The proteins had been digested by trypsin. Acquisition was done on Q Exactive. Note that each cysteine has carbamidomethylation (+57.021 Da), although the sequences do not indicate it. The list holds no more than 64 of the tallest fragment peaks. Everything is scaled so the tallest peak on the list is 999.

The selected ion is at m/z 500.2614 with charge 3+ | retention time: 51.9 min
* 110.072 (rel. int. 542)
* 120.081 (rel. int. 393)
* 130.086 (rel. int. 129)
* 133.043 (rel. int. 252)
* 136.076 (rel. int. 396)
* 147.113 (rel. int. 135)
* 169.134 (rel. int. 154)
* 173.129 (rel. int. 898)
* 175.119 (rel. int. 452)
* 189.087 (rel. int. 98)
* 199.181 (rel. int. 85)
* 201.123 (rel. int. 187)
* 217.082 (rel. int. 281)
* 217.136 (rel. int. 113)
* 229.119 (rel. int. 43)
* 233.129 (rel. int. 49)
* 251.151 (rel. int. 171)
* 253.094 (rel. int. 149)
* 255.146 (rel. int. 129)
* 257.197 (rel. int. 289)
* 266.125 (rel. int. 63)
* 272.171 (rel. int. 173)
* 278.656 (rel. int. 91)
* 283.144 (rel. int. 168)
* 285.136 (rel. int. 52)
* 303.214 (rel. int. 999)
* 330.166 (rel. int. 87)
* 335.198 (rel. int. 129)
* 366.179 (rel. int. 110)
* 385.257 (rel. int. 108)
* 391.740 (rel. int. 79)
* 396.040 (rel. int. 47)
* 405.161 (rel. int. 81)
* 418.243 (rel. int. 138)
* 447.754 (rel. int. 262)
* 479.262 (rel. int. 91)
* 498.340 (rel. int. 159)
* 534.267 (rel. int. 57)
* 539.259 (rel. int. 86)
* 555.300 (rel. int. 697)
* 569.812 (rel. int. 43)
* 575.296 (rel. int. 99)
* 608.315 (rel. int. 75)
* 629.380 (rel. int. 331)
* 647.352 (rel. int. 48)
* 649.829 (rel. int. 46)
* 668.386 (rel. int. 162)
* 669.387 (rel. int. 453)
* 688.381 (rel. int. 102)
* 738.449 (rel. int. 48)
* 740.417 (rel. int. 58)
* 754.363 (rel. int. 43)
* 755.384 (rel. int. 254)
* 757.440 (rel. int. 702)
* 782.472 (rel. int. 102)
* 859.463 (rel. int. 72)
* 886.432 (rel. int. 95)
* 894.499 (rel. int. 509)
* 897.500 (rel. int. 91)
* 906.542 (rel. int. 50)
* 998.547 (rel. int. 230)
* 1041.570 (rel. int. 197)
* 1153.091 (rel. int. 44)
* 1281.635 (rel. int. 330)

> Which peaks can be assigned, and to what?
175.119 → y1 +R
272.171 → y2 +P
385.257 → y3 +L
498.340 → y4 +L
629.380 → y5 +M
757.440 → y6 +Q
894.499 → y7 +H
447.754 → y7 2+
1041.570 → y8 +F
569.812 → y9 2+ +P
649.829 → y10 2+ +C
201.123 → b2 +SI
255.146 → y2-NH3
740.417 → y6-NH3
1281.635 → y10-NH3
173.129 → a2
266.125 → int HQ
285.136 → int FH
405.161 → int CPF
110.072 → immonium H
120.081 → immonium F
133.043 → immonium C(cam)

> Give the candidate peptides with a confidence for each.
SICPFHQMLLPR, 0.99